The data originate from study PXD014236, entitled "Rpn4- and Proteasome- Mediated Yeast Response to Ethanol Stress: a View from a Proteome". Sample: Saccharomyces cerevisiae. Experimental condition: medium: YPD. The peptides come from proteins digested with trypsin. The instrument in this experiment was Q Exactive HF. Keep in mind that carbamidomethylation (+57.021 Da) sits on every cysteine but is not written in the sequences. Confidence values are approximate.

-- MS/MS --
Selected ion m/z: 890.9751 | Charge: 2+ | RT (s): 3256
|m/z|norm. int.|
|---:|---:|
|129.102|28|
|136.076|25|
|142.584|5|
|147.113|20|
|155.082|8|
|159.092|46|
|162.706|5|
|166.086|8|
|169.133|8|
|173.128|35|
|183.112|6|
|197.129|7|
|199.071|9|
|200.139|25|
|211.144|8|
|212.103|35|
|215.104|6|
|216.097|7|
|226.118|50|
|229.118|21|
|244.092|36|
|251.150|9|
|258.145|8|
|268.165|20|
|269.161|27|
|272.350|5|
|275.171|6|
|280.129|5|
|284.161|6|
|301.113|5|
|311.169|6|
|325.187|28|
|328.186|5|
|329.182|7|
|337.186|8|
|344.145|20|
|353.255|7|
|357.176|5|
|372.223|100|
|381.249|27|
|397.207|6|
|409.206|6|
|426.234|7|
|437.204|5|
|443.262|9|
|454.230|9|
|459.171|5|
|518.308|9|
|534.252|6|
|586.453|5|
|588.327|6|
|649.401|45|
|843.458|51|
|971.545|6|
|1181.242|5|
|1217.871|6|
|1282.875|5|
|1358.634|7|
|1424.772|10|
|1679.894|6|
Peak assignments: y8 = 843.458, b2 = 244.092, y1-H2O = 129.102, y1 = 147.113, y13 = 1424.772, b4 = 454.230, a2 = 216.097, a3 = 329.182, a4 = 426.234, y9 = 971.545, y5 = 534.252, b3 = 357.176, b4-NH3 = 437.204
Ranking: {"ENLPNLEKPIVDNASK": "probable, 90%"}
Theoretical neutral mass: 1779.9367 Da
Precursor mass error: -0.6 ppm
Matched intensity: 22%
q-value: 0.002
Precursor neutral mass: 1779.936 Da